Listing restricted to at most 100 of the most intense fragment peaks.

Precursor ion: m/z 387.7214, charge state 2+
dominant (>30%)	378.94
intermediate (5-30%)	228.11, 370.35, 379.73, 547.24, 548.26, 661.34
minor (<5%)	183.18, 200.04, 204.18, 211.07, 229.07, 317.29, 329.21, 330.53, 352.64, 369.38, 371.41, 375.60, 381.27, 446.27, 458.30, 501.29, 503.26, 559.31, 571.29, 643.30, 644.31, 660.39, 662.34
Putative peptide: INTELGK (0.50); LNTEIGK (0.50)
Measured neutral mass: 773.428 Da
Fragment ions for the first candidate:
m/z 446.27: y4
m/z 547.24: y5
m/z 661.34: y6
m/z 228.11: b2
m/z 644.31: y6-NH3
m/z 211.07: b2-NH3
m/z 378.94: prec-H2O++
m/z 548.26: y5 isotope
m/z 662.34: y6 isotope

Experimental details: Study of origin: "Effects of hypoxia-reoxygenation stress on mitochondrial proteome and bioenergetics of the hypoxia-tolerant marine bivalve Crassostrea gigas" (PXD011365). The biological material was derived from Magallana gigas. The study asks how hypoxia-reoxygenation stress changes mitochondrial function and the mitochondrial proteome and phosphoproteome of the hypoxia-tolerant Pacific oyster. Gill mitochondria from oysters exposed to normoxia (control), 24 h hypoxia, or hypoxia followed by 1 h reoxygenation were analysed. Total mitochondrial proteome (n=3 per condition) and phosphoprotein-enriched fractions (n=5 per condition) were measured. Sample conditions: material: gill mitochondria; extract: phosphoprotein-enriched mitochondrial proteins. Proteolysis: trypsin. Fragment masses are of low resolution, good to about 0.5 m/z.